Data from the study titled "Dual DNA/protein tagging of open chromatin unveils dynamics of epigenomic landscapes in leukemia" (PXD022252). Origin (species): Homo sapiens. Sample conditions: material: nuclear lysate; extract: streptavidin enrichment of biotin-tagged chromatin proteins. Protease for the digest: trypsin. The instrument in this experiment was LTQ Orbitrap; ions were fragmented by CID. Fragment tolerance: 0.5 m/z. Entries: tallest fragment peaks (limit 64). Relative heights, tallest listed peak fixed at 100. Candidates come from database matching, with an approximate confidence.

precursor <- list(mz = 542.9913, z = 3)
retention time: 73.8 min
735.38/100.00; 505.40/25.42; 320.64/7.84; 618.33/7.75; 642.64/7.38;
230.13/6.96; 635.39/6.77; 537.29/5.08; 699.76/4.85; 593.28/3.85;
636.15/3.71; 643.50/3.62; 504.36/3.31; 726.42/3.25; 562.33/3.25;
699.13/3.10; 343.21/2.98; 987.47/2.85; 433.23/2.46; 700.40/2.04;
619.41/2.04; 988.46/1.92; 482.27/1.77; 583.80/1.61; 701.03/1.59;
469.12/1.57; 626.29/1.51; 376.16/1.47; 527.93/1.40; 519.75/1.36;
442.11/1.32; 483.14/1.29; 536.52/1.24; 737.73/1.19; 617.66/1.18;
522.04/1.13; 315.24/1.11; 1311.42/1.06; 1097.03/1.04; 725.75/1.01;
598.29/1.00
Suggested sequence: [+229.1629]-LVFLGLDNAGK[+229.1629], carrying a sodium ion in place of a proton (+21.982 Da) at an undetermined site, probability 40% or something else, probability 60%
Precursor neutral mass: 1625.952 Da
Labelled peaks:
735.38/100.00 n/a; 505.40/25.42 b7++; 320.64/7.84 n/a; 618.33/7.75 y4; 642.64/7.38 y10++;
230.13/6.96 n/a; 635.39/6.77 n/a; 537.29/5.08 precursor-H2O+++; 699.76/4.85 n/a; 593.28/3.85 y9++;
636.15/3.71 n/a; 643.50/3.62 n/a; 504.36/3.31 y3; 726.42/3.25 n/a; 562.33/3.25 b8++;
699.13/3.10 n/a; 343.21/2.98 b1; 987.47/2.85 n/a; 433.23/2.46 y2; 700.40/2.04 n/a;
619.41/2.04 y4 isotope; 988.46/1.92 n/a; 482.27/1.77 n/a; 583.80/1.61 n/a; 701.03/1.59 n/a;
469.12/1.57 n/a; 626.29/1.51 n/a; 376.16/1.47 n/a; 527.93/1.40 n/a; 519.75/1.36 n/a;
442.11/1.32 n/a; 483.14/1.29 n/a; 536.52/1.24 n/a; 737.73/1.19 n/a; 617.66/1.18 n/a;
522.04/1.13 n/a; 315.24/1.11 n/a; 1311.42/1.06 n/a; 1097.03/1.04 n/a; 725.75/1.01 n/a;
598.29/1.00 n/a